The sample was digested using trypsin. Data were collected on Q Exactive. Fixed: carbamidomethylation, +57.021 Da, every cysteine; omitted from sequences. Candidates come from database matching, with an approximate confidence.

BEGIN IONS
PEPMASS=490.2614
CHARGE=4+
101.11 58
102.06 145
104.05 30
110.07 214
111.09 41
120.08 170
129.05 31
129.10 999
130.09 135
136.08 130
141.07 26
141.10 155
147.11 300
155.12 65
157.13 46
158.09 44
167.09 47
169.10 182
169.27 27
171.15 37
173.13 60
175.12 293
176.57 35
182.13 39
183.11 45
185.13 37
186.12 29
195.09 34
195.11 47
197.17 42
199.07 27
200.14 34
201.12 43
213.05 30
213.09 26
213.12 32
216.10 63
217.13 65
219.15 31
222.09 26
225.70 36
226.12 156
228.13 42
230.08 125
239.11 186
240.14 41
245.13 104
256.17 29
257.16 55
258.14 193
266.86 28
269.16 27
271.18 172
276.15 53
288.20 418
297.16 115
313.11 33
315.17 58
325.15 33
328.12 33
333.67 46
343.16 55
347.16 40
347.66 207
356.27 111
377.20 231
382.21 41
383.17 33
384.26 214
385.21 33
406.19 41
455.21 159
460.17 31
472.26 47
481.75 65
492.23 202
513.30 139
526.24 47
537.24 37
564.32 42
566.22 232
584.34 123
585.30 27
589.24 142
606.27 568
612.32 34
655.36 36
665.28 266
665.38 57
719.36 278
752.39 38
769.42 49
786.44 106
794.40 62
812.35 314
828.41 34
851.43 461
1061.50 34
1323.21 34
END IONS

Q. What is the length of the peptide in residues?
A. Peptide length = 19 residues.

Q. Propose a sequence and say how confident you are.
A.
#1 KAAIEAANKADGVLNDTEK - 0.99

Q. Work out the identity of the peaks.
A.
m/z 101.11: a1
m/z 102.06: immonium E
m/z 129.10: y1-H2O
m/z 130.09: y1-NH3
m/z 147.11: y1
m/z 182.13: b2-H2O
m/z 183.11: b2-NH3
m/z 200.14: b2
m/z 257.16: b5++
m/z 258.14: y2-H2O
m/z 271.18: b3
m/z 276.15: y2
m/z 315.17: int(KAD)
m/z 343.16: int(LND)
m/z 356.27: a4
m/z 377.20: y3
m/z 384.26: b4
m/z 385.21: b8++
m/z 460.17: int(NDTE)
m/z 492.23: y4
m/z 513.30: b5
m/z 584.34: b6
m/z 589.24: y5-NH3
m/z 606.27: y5
m/z 655.36: b7
m/z 719.36: y6
m/z 752.39: b8-NH3
m/z 769.42: b8
m/z 1061.50: y10

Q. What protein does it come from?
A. Iron-sulfur cluster biogenesis chaperone, mitochondrial (hsp70-5, Q7RVX2), residues 568 to 586.

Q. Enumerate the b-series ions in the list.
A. b2, b3, b4, b5, b6, b7 and b8.